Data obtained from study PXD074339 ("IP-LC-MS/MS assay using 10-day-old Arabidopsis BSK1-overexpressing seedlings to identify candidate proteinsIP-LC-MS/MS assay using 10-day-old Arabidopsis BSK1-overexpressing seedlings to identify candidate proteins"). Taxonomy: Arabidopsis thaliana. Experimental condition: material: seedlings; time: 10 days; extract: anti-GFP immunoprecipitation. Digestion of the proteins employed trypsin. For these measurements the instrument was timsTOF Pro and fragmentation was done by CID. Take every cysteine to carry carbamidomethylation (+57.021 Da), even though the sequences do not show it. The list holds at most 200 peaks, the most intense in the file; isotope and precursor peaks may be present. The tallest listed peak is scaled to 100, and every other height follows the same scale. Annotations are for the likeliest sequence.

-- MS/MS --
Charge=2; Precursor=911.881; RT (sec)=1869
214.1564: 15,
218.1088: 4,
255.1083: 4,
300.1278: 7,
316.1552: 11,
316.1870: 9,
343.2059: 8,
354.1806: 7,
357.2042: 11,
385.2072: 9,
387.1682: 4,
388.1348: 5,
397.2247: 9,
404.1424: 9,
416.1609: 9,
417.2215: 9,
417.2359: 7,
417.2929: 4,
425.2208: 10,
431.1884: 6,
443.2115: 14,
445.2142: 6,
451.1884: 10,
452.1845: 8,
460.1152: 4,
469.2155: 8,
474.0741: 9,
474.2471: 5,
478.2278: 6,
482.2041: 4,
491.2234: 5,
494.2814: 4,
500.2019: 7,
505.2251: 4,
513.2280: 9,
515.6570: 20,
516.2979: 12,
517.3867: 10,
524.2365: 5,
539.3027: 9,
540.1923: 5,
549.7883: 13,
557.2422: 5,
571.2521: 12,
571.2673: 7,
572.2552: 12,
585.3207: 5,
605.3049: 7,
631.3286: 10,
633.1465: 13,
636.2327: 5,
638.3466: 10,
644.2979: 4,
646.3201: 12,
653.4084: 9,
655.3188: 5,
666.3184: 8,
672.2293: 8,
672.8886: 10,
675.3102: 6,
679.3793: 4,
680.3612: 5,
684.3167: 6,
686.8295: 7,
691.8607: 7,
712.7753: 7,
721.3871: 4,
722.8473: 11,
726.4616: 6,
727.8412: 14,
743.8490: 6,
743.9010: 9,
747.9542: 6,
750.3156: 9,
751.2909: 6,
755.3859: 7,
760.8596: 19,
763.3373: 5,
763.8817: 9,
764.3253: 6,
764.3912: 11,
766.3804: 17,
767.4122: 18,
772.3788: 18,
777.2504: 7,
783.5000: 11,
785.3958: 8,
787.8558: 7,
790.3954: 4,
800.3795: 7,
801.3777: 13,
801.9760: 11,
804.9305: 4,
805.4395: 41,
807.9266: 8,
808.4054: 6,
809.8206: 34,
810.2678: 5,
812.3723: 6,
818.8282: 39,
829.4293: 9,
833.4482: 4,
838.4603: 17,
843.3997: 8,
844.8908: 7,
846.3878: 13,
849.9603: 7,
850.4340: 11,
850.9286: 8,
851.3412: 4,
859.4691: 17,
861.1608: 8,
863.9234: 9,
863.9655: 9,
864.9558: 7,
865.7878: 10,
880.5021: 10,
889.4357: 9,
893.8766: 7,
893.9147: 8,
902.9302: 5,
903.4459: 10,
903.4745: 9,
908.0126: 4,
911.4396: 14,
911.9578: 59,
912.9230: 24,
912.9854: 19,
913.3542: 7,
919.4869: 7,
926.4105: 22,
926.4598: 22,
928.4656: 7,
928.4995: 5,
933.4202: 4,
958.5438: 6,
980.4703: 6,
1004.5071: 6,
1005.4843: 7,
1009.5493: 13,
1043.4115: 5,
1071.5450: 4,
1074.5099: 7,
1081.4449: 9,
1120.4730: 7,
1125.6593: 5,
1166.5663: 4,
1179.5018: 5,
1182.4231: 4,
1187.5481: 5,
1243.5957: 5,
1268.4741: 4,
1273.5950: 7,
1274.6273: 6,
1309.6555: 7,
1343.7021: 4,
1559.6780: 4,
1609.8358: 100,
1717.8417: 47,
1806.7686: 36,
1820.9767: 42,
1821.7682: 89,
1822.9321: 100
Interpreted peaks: y13(2+) 818.8282; y13-H2O(2+) 809.8206; y7 926.4105; y6 766.3804; y4 516.2979; b4-H2O 416.1609; y3 417.2215; y9 1187.5481; b6 636.2327
Possible peptides:
1. SVSCSDNFCSYVNQR [90%]
Modifications: only the fixed ones | Formula: C73H111N23O28S2 | Theoretical neutral mass: 1821.7410 Da | Measured neutral mass: 1821.747 Da | Order taken from the database: S1-V2, S3-D6, N7-F8, S10-Y11, N13-R15